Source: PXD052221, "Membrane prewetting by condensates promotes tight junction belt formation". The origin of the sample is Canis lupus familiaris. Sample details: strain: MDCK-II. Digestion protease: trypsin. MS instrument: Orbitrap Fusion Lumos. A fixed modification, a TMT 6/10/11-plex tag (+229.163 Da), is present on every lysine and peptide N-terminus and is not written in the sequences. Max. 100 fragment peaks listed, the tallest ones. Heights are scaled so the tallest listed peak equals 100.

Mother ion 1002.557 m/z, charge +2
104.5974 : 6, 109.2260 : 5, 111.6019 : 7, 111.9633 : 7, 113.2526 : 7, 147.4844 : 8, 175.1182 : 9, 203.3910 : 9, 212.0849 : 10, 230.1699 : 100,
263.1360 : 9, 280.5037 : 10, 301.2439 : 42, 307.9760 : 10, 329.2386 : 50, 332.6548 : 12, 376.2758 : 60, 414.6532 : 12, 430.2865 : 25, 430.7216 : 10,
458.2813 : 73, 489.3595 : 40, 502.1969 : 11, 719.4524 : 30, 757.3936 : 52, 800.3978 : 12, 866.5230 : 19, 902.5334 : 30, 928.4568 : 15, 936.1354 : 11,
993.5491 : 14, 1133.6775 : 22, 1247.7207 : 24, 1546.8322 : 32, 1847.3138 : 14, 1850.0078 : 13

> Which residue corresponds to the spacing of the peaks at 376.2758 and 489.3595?
Observed 113.0837, residue mass 113.0841, matched to leucine or isoleucine (L/I).

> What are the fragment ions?
230.1699 intact tag | 301.2439 a(1) | 329.2386 b(1) | 376.2758 y(1) | 430.2865 a(2) | 458.2813 b(2) | 489.3595 y(2) | 719.4524 y(4) | 757.3936 b(5) | 866.5230 y(5) | 928.4568 b(7) | 993.5491 p-18^2+ | 1133.6775 y(8) | 1247.7207 y(9) | 1546.8322 y(12)

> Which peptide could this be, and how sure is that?
VEPSDNGPLFTELK, probability 99%